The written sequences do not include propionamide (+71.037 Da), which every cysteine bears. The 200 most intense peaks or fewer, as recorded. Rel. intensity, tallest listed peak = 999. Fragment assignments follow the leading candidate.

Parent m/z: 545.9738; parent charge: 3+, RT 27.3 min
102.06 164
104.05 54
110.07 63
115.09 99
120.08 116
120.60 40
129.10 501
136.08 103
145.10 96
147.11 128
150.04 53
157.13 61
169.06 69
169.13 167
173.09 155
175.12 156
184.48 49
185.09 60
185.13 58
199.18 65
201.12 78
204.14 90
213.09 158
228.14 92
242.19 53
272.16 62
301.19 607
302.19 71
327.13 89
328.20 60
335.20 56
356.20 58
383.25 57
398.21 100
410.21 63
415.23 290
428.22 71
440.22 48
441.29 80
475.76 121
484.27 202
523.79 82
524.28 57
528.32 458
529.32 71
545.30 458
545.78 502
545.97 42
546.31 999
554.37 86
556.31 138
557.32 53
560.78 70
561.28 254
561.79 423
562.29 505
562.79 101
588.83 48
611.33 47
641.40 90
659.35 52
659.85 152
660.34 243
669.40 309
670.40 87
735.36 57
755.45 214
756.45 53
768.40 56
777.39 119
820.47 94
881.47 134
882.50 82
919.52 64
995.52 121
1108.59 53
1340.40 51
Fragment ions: 147.11 is y1; 204.14 is y2; 301.19 is y3; 415.23 is y4; 528.32 is y5; 641.40 is y6; 755.45 is y7; 484.27 is y9(2+); 242.19 is b2; 441.29 is b4; 554.37 is b5; 669.40 is b6; 335.20 is b6(2+); 881.47 is b8; 995.52 is b9; 1108.59 is b10; 129.10 is y1-H2O; 398.21 is y4-NH3; 475.76 is y9-NH3(2+); 659.85 is b12-NH3(2+); 327.13 is internal PDN; 328.20 is internal KQA; 428.22 is internal QALD; 440.22 is internal PDNL; 302.19 is y3 isotope; 670.40 is b6 isotope; 756.45 is y7 isotope
Candidates, best first:
1) IKQALDPDNLLNPGK (prob. 90%)
Molecular formula: C72H122N20O23
Theoretical neutral mass: 1634.8992 Da
Bond coverage: 11 of 14
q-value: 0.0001
Observed mass: 1634.900 Da

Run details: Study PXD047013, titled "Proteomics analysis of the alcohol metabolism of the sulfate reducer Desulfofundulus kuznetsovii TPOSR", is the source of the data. The sample originates from Desulfofundulus sp. TPOSR. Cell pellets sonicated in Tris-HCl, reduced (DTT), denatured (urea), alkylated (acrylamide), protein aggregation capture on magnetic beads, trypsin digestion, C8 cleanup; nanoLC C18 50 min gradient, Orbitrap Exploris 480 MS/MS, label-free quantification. The sample: strain: TPOSR (DSM 110707); genome: GCF_011393055.1; material: cells; treatment: lactate (20 mM) as electron donor; time: mid-exponential phase. Cleavage enzyme: trypsin. The spectra come from Orbitrap Exploris 480, and fragmentation was by HCD.